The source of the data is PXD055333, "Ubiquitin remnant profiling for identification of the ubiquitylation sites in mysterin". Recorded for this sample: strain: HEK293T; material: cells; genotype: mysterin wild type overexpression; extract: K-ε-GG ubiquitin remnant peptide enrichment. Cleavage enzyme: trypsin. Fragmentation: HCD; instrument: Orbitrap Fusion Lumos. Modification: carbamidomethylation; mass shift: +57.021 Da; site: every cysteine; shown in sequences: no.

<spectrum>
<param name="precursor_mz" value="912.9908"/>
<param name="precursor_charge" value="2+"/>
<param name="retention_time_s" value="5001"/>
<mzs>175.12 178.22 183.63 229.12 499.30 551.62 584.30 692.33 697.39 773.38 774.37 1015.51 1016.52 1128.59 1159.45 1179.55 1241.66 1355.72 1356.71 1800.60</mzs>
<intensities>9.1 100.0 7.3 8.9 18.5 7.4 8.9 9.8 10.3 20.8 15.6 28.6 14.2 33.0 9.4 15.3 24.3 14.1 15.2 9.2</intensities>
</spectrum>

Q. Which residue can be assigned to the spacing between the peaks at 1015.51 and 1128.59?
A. Gap: 113.08 | Match: leucine or isoleucine (L/I) | Residue mass: 113.08

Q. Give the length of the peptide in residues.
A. A total of 14 residues.

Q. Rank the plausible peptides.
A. DLLQNLLK[GG]CNPVQR
Reliability: 99%
Not ruled out: -

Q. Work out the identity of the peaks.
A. y1 at 175.12 | b2 at 229.12 | y4 at 499.30 | b5 at 584.30 | b6 at 697.39 | y6 at 773.38 | y7 at 1015.51 | y8 at 1128.59 | y10 at 1355.72 | y10 13C at 1356.71

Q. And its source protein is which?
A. Cyclin-dependent kinase 5 (CDK5, Q00535), residues 261 to 274.